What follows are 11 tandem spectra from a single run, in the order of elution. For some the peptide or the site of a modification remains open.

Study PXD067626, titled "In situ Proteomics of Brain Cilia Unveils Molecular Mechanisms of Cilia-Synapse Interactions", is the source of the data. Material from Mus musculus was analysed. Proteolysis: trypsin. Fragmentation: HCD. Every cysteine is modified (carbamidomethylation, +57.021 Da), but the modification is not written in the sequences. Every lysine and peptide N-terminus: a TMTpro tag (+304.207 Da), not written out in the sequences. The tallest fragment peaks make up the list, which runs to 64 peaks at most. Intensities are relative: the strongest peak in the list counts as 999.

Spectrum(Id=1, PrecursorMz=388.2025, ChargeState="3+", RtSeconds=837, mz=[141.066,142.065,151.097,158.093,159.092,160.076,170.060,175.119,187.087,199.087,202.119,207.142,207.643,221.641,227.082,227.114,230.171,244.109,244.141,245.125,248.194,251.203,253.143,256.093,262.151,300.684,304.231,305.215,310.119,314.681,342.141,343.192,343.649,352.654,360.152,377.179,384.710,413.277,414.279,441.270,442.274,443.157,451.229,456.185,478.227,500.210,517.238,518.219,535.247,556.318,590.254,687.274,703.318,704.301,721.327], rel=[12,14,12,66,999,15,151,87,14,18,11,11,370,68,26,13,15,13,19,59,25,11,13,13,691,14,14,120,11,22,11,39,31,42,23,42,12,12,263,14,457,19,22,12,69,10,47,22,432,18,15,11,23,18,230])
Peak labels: 158.093 y1-NH3, 159.092 imm. W, 175.119 y1, 221.641 b1++, 244.109 int(WG), 244.141 y2-H2O, 245.125 y2-NH3, 262.151 y2, 305.215 tag ion, 314.681 b2++, 343.192 b3++, 352.654 y6-NH3++, 360.152 y3-NH3, 377.179 y3, 384.710 b4-H2O++, 414.279 a1, 442.274 b1, 451.229 b5++, 478.227 y4, 517.238 y5-H2O, 518.219 y5-NH3, 535.247 y5, 703.318 y6-H2O, 704.301 y6-NH3, 721.327 y6
Peptide call: HWGTDSR
ID confidence: firm
Modified residues: only the fixed ones; Formula: C44[13C]7H76N14[15N]2O15; Precursor mass error: +0.4 ppm; Share of listed intensity explained: 81%; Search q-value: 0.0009

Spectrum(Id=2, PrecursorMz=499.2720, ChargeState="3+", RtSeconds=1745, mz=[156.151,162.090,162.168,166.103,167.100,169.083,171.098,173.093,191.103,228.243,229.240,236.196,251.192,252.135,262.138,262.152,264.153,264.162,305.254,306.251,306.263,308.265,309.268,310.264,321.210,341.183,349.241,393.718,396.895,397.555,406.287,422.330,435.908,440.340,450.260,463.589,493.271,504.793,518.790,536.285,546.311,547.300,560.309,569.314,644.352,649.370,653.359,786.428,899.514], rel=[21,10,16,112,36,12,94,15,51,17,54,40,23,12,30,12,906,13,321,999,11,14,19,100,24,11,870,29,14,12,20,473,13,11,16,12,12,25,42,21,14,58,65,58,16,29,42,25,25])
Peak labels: 173.093 y2-H2O, 191.103 y2, 262.138 y3, 341.183 y4-H2O, 393.718 b4++, 450.260 b5++, 493.271 precursor-H2O+++, 518.790 b6++, 536.285 b2, 560.309 b7-H2O++, 569.314 b7++, 644.352 b9-H2O++, 649.370 b3, 653.359 b9++, 786.428 b4, 899.514 b5
Peptide call: CAIHLHTPATA
ID confidence: good
Modified residues: only the fixed ones; Formula: C59[13C]7H107N17[15N]2O18S; Precursor mass error: +0.3 ppm; Share of listed intensity explained: 10%; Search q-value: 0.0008; Taxon: Mus musculus

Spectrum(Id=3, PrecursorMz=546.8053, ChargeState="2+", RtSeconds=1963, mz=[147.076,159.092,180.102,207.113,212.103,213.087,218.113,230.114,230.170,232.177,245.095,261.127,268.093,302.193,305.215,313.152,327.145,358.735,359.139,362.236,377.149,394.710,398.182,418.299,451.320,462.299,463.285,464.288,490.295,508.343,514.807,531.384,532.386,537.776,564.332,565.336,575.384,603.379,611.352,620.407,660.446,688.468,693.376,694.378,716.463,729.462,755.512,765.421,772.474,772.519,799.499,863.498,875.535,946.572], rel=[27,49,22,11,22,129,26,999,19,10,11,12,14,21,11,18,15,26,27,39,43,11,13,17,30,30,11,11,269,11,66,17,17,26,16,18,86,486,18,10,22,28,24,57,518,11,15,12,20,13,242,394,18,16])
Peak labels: 212.103 y2-H2O, 213.087 y2-NH3, 230.114 y2, 245.095 int(M(ox)P), 261.127 int(LM(ox)), 305.215 tag ion, 313.152 y3-CH4SO, 359.139 y3-H2O, 362.236 b1, 377.149 y3, 462.299 a2, 490.295 b2, 514.807 precursor-CH4SO++, 575.384 a3, 603.379 b3, 688.468 a4, 716.463 b4, 799.499 b5-CH4SO, 863.498 b5
Peptide call: GQILM(ox)PN
ID confidence: firm
Modified residues: oxidation on M5; Formula: C41[13C]7H82N10[15N]2O14S; Precursor mass error: -0.8 ppm; Share of listed intensity explained: 84%; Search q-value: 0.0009

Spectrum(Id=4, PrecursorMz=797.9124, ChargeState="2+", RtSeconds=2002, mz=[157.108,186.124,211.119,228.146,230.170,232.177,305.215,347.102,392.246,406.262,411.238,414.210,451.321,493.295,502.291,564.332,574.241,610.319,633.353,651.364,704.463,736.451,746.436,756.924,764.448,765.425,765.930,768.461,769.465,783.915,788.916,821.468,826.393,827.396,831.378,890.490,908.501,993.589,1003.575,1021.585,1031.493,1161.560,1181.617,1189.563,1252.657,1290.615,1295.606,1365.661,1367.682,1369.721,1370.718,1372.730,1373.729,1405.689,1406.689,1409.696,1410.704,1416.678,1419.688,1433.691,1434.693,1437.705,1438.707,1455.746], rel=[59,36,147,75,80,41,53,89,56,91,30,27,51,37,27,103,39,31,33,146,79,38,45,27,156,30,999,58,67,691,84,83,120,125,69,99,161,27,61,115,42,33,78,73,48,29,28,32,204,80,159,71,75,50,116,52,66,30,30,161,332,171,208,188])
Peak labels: nothing assigned
Peptide call: none found

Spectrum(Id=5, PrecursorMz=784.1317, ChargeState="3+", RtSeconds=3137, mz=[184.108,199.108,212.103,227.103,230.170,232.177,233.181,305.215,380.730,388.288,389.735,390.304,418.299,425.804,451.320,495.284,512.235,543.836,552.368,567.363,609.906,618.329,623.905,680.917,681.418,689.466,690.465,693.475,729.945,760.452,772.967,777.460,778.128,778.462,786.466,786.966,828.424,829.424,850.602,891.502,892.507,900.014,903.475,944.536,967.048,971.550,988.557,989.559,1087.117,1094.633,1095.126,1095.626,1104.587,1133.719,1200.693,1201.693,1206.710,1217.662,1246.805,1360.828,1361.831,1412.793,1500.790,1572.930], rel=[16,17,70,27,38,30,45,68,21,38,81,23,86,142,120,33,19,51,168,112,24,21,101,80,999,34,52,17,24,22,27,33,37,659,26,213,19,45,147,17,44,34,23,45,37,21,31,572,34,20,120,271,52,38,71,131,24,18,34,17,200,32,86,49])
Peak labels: 184.108 int(PN-CO), 199.108 int(PE-CO), 212.103 int(PN), 227.103 int(PE), 305.215 tag ion, 380.730 y4-H2O++, 389.735 y4++, 390.304 a1, 418.299 b1, 425.804 b2++, 451.320 y1, 495.284 y6++, 512.235 int(PGEID), 552.368 y2, 567.363 b5++, 623.905 b6++, 729.945 b8++, 760.452 y4-H2O, 778.128 precursor-H2O+++, 778.462 y4, 786.966 b9++, 850.602 b2, 891.502 b11-NH3++, 892.507 y5, 900.014 b11++, 967.048 y12++, 971.550 y6-H2O, 989.559 y6, 1104.587 y7, 1133.719 b5, 1217.662 y8, 1246.805 b6, 1361.831 b7, 1500.790 y11, 1572.930 b9
Peptide call: LKPGEIDPNPETK
ID confidence: firm
Modified residues: only the fixed ones; Formula: C87[13C]21H179N19[15N]6O31; Precursor mass error: +0.3 ppm; Share of listed intensity explained: 59%; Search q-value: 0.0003

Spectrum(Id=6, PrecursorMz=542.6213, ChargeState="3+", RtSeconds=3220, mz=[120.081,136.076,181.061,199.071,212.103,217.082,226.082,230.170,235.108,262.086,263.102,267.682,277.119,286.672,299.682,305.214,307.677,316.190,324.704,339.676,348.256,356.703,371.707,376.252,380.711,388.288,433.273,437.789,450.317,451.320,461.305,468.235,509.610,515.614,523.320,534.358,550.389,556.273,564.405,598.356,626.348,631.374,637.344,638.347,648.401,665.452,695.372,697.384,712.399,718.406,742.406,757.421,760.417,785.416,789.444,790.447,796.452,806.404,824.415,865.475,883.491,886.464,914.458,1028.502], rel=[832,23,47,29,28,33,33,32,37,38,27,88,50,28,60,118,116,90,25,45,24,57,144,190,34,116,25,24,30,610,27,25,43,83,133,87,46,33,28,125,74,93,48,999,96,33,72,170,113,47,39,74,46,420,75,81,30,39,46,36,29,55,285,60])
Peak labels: 120.081 imm. F, 235.108 int(FD-CO), 262.086 int(NM(ox)), 263.102 int(FD), 267.682 y2-CH4SO++, 277.119 int(FE), 299.682 y2++, 305.214 tag ion, 324.704 y3-CH4SO++, 348.256 a1, 356.703 y3++, 376.252 b1, 451.320 y1, 523.320 b2, 534.358 y2-CH4SO, 598.356 y2, 638.347 b3, 648.401 y3-CH4SO, 695.372 y3-NH3, 712.399 y3, 757.421 a4, 785.416 b4, 824.415 y4-NH3, 886.464 a5, 914.458 b5, 1028.502 b6
Peptide call: AFDFENM(ox)K
ID confidence: firm
Modified residues: oxidation on M7; Formula: C61[13C]14H114N12[15N]4O21S; Precursor mass error: +0.3 ppm; Share of listed intensity explained: 70%; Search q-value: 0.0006; Taxon: Mus musculus

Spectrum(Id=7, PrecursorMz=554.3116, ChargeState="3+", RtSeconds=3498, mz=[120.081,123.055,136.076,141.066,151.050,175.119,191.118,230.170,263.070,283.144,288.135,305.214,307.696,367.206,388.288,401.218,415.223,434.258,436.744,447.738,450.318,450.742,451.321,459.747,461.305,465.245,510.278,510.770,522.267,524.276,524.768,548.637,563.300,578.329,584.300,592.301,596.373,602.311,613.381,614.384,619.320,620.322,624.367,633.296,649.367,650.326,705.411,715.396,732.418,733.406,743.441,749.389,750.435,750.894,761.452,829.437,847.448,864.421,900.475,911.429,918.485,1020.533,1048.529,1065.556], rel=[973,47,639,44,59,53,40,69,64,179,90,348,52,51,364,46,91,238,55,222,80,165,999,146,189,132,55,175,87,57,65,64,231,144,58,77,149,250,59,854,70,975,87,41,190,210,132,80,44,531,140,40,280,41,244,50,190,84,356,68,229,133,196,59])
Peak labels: nothing assigned
Peptide call: unassigned

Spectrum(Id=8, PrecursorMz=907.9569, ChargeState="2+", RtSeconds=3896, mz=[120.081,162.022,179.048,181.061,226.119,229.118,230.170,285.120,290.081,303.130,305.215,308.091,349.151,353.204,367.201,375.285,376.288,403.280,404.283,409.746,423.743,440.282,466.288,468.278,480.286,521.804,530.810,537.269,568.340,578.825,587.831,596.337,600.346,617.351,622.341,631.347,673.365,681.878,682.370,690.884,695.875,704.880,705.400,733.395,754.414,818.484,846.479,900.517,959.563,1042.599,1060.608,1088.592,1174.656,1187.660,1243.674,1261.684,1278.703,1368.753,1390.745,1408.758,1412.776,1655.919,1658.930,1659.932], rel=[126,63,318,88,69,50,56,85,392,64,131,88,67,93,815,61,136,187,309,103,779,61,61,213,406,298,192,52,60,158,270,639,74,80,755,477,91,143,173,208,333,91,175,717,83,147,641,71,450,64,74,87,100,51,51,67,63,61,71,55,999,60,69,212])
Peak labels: 120.081 imm. F, 179.048 y1, 229.118 int(VE), 285.120 int(TNS-H2O), 290.081 y2-H2O, 303.130 int(TNS), 305.215 tag ion, 308.091 y2, 349.151 int(NSF), 440.282 a1, 468.278 b1, 521.804 b6-H2O++, 530.810 b6++, 568.340 a2, 578.825 b7-H2O++, 587.831 b7++, 596.337 b2, 622.341 b8-H2O++, 631.347 b8++, 695.875 b9-H2O++, 704.880 b9++, 705.400 a3, 733.395 b3, 754.414 b10++, 818.484 a4, 846.479 b4, 959.563 b5, 1042.599 b6-H2O, 1060.608 b6, 1174.656 b7, 1243.674 b8-H2O, 1261.684 b8, 1390.745 b9-H2O, 1408.758 b9
Peptide call: YQHLITNSFVEC
ID confidence: firm
Modified residues: only the fixed ones; Formula: C75[13C]7H124N18[15N]2O24S; Precursor mass error: -0.1 ppm; Share of listed intensity explained: 57%; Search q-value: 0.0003; Taxon: Mus musculus

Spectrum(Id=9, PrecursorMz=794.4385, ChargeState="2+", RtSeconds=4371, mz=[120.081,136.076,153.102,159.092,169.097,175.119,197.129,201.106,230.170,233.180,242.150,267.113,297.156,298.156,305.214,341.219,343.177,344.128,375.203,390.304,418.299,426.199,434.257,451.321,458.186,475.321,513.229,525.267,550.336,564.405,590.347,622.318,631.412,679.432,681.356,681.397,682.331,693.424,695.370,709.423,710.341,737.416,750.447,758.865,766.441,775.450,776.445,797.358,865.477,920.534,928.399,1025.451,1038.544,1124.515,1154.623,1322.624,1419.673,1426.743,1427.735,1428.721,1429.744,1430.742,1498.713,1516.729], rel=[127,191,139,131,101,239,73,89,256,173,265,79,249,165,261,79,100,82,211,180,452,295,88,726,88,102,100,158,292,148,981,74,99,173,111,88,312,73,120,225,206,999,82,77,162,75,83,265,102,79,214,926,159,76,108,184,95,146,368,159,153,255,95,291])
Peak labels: 120.081 imm. F, 136.076 imm. Y, 175.119 y1, 305.214 tag ion, 434.257 b1, 550.336 y4, 776.445 b5, 1038.544 b7, 1154.623 y10
Peptide call: EALASFDYIVR
ID confidence: tentative

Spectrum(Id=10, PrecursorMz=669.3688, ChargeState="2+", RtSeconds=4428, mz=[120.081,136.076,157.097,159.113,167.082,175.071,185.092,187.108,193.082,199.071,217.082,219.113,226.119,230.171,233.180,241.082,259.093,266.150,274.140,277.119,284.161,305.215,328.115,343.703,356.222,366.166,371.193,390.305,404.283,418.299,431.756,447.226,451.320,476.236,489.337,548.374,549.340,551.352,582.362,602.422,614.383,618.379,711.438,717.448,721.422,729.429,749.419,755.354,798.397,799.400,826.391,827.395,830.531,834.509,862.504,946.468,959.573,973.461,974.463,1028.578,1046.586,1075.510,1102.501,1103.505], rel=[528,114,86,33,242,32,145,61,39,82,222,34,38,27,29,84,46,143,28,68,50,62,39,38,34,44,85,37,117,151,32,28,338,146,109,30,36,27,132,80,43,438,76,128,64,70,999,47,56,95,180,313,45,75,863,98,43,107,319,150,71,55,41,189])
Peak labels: 175.071 y2-H2O, 193.082 y2, 266.150 int(PSV-H2O), 274.140 y3-H2O, 284.161 int(PSV), 305.215 tag ion, 371.193 int(PSVS), 390.305 a1, 418.299 b1, 476.236 y5, 489.337 b2, 618.379 b3, 721.422 a4, 749.419 b4, 834.509 a5, 862.504 b5, 1028.578 b7-H2O, 1046.586 b7
Peptide call: LAEMLPSVSS
ID confidence: firm
Modified residues: only the fixed ones; Formula: C52[13C]7H101N11[15N]2O19S; Precursor mass error: -0.2 ppm; Share of listed intensity explained: 43%; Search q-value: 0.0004; Taxon: Mus musculus

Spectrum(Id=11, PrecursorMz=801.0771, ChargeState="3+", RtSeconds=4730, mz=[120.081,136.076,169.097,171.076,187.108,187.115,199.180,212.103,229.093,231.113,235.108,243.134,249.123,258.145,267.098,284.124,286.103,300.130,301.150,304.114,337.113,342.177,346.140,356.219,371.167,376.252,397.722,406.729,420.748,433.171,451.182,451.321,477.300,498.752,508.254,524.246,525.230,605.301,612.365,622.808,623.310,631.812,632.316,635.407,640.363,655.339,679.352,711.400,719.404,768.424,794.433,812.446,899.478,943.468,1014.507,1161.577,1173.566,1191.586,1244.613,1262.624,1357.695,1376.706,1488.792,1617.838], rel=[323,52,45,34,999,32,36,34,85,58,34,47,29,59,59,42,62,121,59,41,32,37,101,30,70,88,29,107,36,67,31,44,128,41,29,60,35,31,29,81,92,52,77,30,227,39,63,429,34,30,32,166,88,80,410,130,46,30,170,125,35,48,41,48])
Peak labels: 120.081 imm. F, 136.076 imm. Y, 169.097 y2-H2O, 187.108 y2, 212.103 int(NP), 229.093 int(NN), 231.113 int(FT-H2O), 235.108 int(YA), 243.134 int(LE), 249.123 int(FT), 284.124 y3-NH3, 286.103 int(TSD-H2O), 300.130 int(NNA), 301.150 y3, 304.114 int(TSD), 342.177 int(LNN), 356.219 int(LLE), 371.167 int(NNAA), 376.252 b1, 451.182 int(TSDF), 477.300 b2, 612.365 a3, 640.363 b3, 711.400 b4, 794.433 b5-H2O, 812.446 b5, 899.478 b6, 1014.507 b7, 1161.577 b8, 1244.613 b9-H2O, 1262.624 b9, 1357.695 b10-H2O, 1488.792 b11, 1617.838 b12
Peptide call: ATYATSDFTLLELNNAANPA
ID confidence: firm
Modified residues: only the fixed ones; Formula: C100[13C]7H166N24[15N]2O36; Precursor mass error: -1.6 ppm; Share of listed intensity explained: 74%; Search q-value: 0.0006; Taxon: Achromobacter lyticus